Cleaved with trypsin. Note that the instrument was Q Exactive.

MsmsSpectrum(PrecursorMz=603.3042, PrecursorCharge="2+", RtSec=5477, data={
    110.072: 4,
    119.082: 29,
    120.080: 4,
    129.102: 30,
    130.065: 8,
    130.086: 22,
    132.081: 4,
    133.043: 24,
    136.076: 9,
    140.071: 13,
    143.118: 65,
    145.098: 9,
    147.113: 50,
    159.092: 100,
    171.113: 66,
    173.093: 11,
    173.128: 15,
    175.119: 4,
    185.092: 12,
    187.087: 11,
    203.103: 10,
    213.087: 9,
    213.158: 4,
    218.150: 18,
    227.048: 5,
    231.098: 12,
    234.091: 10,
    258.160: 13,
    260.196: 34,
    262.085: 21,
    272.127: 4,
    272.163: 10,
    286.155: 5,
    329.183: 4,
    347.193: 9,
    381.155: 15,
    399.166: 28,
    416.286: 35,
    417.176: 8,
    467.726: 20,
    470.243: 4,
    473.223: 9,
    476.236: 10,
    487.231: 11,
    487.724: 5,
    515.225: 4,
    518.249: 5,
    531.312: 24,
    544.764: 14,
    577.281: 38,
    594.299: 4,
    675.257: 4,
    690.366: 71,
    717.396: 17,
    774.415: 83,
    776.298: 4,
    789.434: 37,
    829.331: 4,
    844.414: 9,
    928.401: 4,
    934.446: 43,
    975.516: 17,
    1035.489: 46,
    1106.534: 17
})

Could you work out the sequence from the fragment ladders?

The precursor at m/z 603.3042, charge 2+, has a neutral mass of 1204.594 Da.

From the C-terminus, the y series, with water plus one proton (19.018) as its origin:
y1 147.113: +128.095 = K
y2 260.196: +113.083 = L/I
y? 416.286: +156.090 = possibly R, or G + V (order not shown)
y? 531.312: +115.026 = D
y? 717.396: +186.084 = W
y? 774.415: +57.019 = G
y? 934.446: +160.031 = C(+57.02)
y? 1035.489: +101.043 = T
y? 1106.534: +71.045 = A
The whole peptide (MH+) lies 99.07 above the last y ion, matching V

b ladder from the N-terminus, baseline proton = 1.007:
b2 171.113: +170.106 = possibly A + V, or G + L/I (order not shown)
b3 272.163: +101.050 = T

Sequence with mass gaps: VATC(cam)GWD[156.090]LK. L = Leu or Ile.

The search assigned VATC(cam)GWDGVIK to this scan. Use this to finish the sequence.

Gap 156.090 -> GV (156.090)
Whole peptide: calculated 1204.591 Da, measured 1204.594.

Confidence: confident
Identified fragments:
159.092	imm. W
774.415	y7
171.113	b2
143.118	a2
147.113	y1
1035.489	y9
934.446	y8
416.286	y4
260.196	y2
129.102	y1-H2O
531.312	y5
133.043	imm. C(cam)
130.086	y1-NH3
262.085	int TC(cam)
467.726	y8(2+)
717.396	y6
1106.534	y10
544.764	y10-H2O(2+)
173.093	int AT
234.091	int TC(cam)-CO
272.163	b3
145.098	int AT-CO
518.249	y9(2+)
928.401	b9-H2O
594.299	prec-H2O(2+)
829.331	b8-H2O
213.158	int VI